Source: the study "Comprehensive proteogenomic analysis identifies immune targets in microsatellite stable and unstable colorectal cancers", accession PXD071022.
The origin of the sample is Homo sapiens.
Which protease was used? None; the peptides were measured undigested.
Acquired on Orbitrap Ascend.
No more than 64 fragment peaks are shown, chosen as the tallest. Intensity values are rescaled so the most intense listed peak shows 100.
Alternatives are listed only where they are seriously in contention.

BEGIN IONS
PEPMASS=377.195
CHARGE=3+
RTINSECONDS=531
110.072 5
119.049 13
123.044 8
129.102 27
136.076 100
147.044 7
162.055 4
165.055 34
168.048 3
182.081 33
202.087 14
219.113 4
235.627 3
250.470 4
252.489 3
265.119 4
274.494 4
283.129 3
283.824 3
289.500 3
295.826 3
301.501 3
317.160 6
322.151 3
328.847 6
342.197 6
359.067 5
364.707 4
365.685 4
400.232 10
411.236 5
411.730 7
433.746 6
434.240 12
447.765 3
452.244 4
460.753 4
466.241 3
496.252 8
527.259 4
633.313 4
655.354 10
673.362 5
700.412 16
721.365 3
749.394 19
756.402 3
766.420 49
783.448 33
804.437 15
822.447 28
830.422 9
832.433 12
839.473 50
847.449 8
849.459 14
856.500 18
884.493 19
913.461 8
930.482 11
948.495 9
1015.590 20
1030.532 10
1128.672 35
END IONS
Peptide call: KKKNSNM[Oxidation]TY
Reliability: 99%
Close rivals: -
Monoisotopic mass: 1128.5597 Da
Backbone bonds with an ion: 4 of 8
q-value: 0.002
Observed mass: 1128.563 Da
Order not shown by the fragments: K3-N6
Explained peaks: 182.081 y(1), 283.129 y(2), 129.102 b(2)(2+), 700.412 b(6), 847.449 b(7), 948.495 b(8), 265.119 y(2)-H2O, 342.197 b(6)-NH3(2+), 783.448 b(7)-CH4SO, 830.422 b(7)-NH3, 884.493 b(8)-CH4SO, 930.482 b(8)-H2O, 466.241 b(8)-NH3(2+), 136.076 immonium Y